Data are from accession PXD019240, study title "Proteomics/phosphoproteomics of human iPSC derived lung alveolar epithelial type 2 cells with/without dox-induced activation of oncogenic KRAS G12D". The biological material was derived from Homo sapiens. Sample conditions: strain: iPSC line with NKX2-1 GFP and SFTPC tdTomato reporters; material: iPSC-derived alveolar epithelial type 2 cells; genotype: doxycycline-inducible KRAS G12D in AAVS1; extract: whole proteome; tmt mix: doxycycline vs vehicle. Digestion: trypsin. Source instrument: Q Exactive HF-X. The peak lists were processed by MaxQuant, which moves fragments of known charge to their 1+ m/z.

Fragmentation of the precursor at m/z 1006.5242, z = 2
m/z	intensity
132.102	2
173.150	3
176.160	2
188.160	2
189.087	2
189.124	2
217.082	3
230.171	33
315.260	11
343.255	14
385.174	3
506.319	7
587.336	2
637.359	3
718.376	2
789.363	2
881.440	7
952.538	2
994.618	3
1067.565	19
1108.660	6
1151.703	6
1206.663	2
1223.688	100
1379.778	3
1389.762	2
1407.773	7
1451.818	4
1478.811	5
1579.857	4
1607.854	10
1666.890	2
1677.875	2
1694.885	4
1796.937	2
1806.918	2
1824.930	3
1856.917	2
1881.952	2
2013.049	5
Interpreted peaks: b(6)+ = 1223.688, whole tag = 230.171, b(1)+ = 343.255, a(1)+ = 315.260, b(10)+ = 1607.854, b(2)+ = 506.319, b(8)+ = 1407.773, b(5)+ = 1108.660, b(9)+ = 1478.811, b(11)+ = 1694.885, a(10)+ = 1579.857, b(3)+ = 637.359, a(8)+ = 1379.778, b(4)+ = 994.618, internal ES = 217.082, internal PSAE = 385.174, b(6)-NH3+ = 1206.663, internal MK[+229.1629]ND = 718.376, y(2)+ = 189.124, internal K[+229.1629]ND = 587.336, b(8)-H2O+ = 1389.762, a(11)+ = 1666.890, y(8)+ = 789.363, y(1)+ = 132.102, internal ES-CO = 189.087
Putative peptide: [+229.1629]-IYMK[+229.1629]NDPSAESEGL [high]
Mods: a TMT 6/10/11-plex tag on the N-terminus and a TMT 6/10/11-plex tag on K4 | Monoisotopic mass: 2011.0338 Da | Cleavages seen: 12 of 13 | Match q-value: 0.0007 | Protein: Corrinoid adenosyltransferase MMAB (MMAB, Q96EY8) | Protein positions: 237-250 | Precursor neutral mass: 2011.034 Da | Residues the ladder does not order: P7-S8